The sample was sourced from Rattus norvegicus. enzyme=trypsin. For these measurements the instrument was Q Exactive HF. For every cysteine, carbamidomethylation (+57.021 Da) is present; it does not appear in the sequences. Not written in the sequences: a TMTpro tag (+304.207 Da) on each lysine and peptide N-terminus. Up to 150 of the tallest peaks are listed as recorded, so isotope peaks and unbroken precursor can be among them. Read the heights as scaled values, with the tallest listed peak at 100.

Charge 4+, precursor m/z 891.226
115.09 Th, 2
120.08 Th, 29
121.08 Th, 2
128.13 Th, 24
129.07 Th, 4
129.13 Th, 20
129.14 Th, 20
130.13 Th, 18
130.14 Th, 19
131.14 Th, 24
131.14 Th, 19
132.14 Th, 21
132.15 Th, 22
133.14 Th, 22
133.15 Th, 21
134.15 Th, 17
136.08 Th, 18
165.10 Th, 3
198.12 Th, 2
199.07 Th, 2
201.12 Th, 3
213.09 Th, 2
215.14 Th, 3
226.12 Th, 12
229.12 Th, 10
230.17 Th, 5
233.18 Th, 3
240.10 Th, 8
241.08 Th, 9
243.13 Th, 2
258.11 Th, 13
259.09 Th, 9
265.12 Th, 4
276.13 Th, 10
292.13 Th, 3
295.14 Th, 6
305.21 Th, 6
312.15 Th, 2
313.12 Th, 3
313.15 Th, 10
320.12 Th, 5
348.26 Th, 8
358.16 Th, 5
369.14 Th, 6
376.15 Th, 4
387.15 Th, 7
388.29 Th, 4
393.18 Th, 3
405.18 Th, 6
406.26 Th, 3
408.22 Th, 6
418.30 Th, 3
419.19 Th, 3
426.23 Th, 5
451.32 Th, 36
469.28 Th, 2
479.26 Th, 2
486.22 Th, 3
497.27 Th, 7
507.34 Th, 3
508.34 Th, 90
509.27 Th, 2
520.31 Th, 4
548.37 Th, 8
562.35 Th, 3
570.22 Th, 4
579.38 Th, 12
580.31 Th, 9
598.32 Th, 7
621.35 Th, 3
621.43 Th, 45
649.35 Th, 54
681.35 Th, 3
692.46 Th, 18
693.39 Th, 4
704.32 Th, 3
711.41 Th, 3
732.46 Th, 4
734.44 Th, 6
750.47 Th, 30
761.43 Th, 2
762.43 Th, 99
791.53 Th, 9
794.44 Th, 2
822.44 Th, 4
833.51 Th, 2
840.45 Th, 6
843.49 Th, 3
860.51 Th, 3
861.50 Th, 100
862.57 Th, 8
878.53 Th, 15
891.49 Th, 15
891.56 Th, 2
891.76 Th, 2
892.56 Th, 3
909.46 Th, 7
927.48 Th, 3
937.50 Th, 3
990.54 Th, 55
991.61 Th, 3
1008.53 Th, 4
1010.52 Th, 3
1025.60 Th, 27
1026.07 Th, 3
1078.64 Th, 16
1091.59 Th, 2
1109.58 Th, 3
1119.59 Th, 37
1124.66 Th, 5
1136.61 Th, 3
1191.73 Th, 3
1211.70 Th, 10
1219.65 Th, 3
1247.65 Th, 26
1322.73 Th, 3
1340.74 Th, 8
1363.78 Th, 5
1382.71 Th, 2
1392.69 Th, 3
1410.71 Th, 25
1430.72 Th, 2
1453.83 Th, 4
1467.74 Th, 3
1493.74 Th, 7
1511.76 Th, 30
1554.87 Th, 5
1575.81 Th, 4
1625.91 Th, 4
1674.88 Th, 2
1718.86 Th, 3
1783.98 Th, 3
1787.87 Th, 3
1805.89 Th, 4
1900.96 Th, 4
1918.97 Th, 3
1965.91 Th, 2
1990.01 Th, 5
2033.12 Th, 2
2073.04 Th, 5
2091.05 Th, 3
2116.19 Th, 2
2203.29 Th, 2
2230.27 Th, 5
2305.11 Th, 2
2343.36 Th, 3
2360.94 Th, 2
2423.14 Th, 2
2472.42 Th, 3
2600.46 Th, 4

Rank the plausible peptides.
TNEIVEEQYTPQSLATLESVFQELGK (confident, 99%)

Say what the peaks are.
120.08 immonium F | 121.08 immonium F isotope | 128.13 reporter ion | 129.13 reporter ion | 129.14 reporter ion | 130.13 reporter ion | 130.14 reporter ion | 131.14 reporter ion | 131.14 reporter ion | 132.14 reporter ion | 132.15 reporter ion | 133.14 reporter ion | 133.15 reporter ion | 134.15 reporter ion | 136.08 immonium Y | 198.12 int. PQ-CO | 201.12 int. SL | 215.14 int. TL | 226.12 int. PQ | 229.12 int. VE | 240.10 int. EQ-H2O | 241.08 int. EE-H2O | 243.13 int. EI | 258.11 int. EQ | 259.09 int. EE | 265.12 int. YT | 276.13 int. FQ | 292.13 int. QY | 295.14 int. PQS-H2O | 305.21 intact tag | 313.15 int. PQS | 358.16 int. VEE | 369.14 int. EEQ-H2O | 387.15 int. EEQ | 393.18 int. QYT | 405.18 int. FQE | 406.26 b1 | 426.23 int. PQSL | 451.32 y1 | 486.22 int. VEEQ | 497.27 int. PQSLA | 508.34 y2 | 520.31 b2 | 598.32 int. PQSLAT | 621.35 a3 | 621.43 y3 | 649.35 b3 | 732.46 y4-H2O | 734.44 a4 | 750.47 y4 | 762.43 b4 | 833.51 a5 | 843.49 b5-H2O | 861.50 b5 | 878.53 y5 | 990.54 b6 | 1025.60 y6 | 1026.07 y16++ | 1091.59 a7 | 1119.59 b7 | 1124.66 y7 | 1211.70 y8 | 1219.65 a8 | 1247.65 b8 | 1322.73 y9-H2O | 1340.74 y9 | 1382.71 a9 | 1392.69 b9-H2O | 1410.71 b9 | 1453.83 y10 | 1493.74 b10-H2O | 1511.76 b10 | 1554.87 y11 | 1625.91 y12 | 1718.86 b12-H2O | 1805.89 b13-H2O | 1918.97 b14-H2O | 1990.01 b15-H2O | 2033.12 y16-H2O | 2091.05 b16-H2O

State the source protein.
Secretogranin-2 (Scg2, P10362), residues 184 to 209; the same sequence is also encoded elsewhere (other genes: 1).

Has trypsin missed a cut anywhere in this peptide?
No missed sites.

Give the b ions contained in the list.
b1, b2, b3, b4, b5, b6, b7, b8, b9 and b10.